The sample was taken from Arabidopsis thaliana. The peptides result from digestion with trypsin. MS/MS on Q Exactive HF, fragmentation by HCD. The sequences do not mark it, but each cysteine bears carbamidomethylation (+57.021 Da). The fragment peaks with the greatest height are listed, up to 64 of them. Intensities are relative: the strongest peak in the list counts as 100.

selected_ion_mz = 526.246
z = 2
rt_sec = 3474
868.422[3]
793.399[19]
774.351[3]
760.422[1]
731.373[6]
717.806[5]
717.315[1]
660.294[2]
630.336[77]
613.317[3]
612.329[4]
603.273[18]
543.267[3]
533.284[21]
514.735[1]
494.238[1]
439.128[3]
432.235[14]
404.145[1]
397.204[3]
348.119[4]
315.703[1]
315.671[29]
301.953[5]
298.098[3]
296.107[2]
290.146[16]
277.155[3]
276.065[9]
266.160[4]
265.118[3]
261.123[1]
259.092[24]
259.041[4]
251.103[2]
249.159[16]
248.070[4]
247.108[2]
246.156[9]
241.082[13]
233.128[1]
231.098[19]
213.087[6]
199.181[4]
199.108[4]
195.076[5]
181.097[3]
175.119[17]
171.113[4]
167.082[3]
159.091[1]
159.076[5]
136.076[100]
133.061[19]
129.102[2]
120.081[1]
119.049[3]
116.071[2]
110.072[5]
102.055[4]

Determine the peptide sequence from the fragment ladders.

With m/z 526.246 and charge 2+, the precursor has a neutral mass of 1050.477 Da.

y-ion ladder, read starting at the C-terminus, from H2O plus a proton (19.018):
y1 175.119: +156.101 = R
y2 246.156: +71.037 = A
y3 432.235: +186.079 = W
y4 533.284: +101.049 = T
y5 630.336: +97.052 = P
y6 793.399: +163.063 = Y
From the final y ion to the full peptide (MH+): 258.09 = a mass that would fit E + E

Reading, N- to C-terminus: <258.09>YPTWAR (unresolved stretches are given as masses).

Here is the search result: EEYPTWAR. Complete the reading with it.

The gap of 258.09 is EE, calculated 258.085.
The peptide's calculated mass is 1050.477 Da.

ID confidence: confident, 99%
What each peak is:
  136.076 immonium Y
  630.336 y5
  315.671 y5^2
  259.092 b2
  533.284 y4
  231.098 a2
  793.399 y6
  175.119 y1
  432.235 y3
  241.082 b2-H2O
  246.156 y2
  171.113 int PT-CO
  102.055 a1
  199.108 int PT
  612.329 y5-H2O
  397.204 y6^2
  181.097 int PT-H2O
  233.128 int YP-CO
  404.145 b3-H2O
  261.123 int YP
  159.091 immonium W